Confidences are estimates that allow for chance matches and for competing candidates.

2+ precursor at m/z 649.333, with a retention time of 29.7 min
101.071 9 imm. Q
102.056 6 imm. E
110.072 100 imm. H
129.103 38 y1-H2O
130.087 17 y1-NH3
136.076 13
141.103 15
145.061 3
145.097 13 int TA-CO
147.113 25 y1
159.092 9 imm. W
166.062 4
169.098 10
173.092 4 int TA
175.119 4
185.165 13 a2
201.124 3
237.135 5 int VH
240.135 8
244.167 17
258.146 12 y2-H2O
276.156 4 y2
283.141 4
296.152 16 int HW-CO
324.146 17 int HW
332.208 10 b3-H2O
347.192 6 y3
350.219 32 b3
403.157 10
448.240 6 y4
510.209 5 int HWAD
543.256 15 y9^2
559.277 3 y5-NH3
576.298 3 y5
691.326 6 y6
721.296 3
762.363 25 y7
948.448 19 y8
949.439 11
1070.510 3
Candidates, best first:
- LVHWADQTAEK: secure
Modifications: none; Molecular formula: C58H88N16O18; Monoisotopic mass: 1296.6463 Da; Matched intensity: 80%; Bond coverage: 9 of 10; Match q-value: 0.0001

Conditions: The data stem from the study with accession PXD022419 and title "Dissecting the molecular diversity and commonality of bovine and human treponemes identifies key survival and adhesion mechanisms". Recorded for this sample: organism: Treponema sp. T19; material: cell pellet. The peptides result from digestion with trypsin. The instrument in this experiment was Q Exactive.